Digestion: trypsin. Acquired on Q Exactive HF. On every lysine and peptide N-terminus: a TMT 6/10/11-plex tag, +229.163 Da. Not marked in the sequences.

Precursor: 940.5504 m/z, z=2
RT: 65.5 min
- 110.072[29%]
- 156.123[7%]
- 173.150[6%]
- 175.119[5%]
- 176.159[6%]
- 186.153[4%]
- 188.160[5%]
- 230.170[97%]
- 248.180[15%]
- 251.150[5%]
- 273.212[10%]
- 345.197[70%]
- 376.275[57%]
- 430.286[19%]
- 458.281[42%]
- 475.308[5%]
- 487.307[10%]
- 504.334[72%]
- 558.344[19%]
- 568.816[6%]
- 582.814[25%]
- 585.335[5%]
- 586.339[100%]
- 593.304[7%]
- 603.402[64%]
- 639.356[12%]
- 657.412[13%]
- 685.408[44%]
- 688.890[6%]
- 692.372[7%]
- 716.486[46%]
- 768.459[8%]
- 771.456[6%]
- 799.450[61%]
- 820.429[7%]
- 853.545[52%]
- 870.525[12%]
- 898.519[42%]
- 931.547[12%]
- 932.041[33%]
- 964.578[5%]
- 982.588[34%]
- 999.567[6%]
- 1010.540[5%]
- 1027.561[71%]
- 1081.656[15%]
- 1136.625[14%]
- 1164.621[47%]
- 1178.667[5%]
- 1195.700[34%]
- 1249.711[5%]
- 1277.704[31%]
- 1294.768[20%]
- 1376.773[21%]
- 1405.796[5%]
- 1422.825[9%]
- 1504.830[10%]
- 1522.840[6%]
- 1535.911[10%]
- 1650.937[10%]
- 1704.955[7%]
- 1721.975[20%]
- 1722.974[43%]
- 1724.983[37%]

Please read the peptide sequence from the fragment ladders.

Precursor at m/z 940.5504 and 2+, hence neutral mass 1879.086 Da.

Reading the y ions from the C-terminus, with water plus a proton (19.018) as the start:
y1 376.275: +357.257 = K(+229.16)
y2 504.334: +128.059 = Q
y3 603.402: +99.068 = V
y4 716.486: +113.084 = L/I
y5 853.545: +137.059 = H
y6 982.588: +129.043 = E
y7 1081.656: +99.068 = V
y8 1195.700: +114.044 = N
y9 1294.768: +99.068 = V
y10 1422.825: +128.057 = Q
y11 1535.911: +113.086 = L/I
From the last y ion up to MH+: 344.18 = D with the terminal +229.16

The b ions, taken from the N-terminus, build up from a proton (1.007):
b1 345.197: +344.190 = D with the terminal +229.16
b2 458.281: +113.084 = L/I
b3 586.339: +128.058 = Q
b4 685.408: +99.069 = V
b5 799.450: +114.042 = N
b6 898.519: +99.069 = V
b7 1027.561: +129.042 = E
b8 1164.621: +137.060 = H
b9 1277.704: +113.083 = L/I
b10 1376.773: +99.069 = V
b11 1504.830: +128.057 = Q
Last b ion to whole peptide (MH+, less water): 357.25 = K(+229.16)

It matches DLQVNVEHLVQK, which is 1879.093 Da by calculation. Note that the steps do not separate L from I.

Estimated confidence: 0.99
Identified fragments:
  110.07 immonium H
  230.17 cleaved tag
  251.15 internal HL
  345.20 b1
  376.28 y1
  430.29 a2
  458.28 b2
  487.31 y2-NH3
  504.33 y2
  558.34 a3
  582.81 b8 2+
  586.34 b3
  603.40 y3
  639.36 b9 2+
  657.41 a4
  685.41 b4
  688.89 b10 2+
  716.49 y4
  768.46 y11 2+
  771.46 a5
  799.45 b5
  853.55 y5
  870.53 a6
  898.52 b6
  931.55 parent-H2O 2+
  932.04 parent-NH3 2+
  964.58 y6-H2O
  982.59 y6
  999.57 a7
  1010.54 b7-NH3
  1027.56 b7
  1081.66 y7
  1136.63 a8
  1164.62 b8
  1178.67 y8-NH3
  1195.70 y8
  1249.71 a9
  1277.70 b9
  1294.77 y9
  1376.77 b10
  1405.80 y10-NH3
  1422.83 y10
  1504.83 b11
  1535.91 y11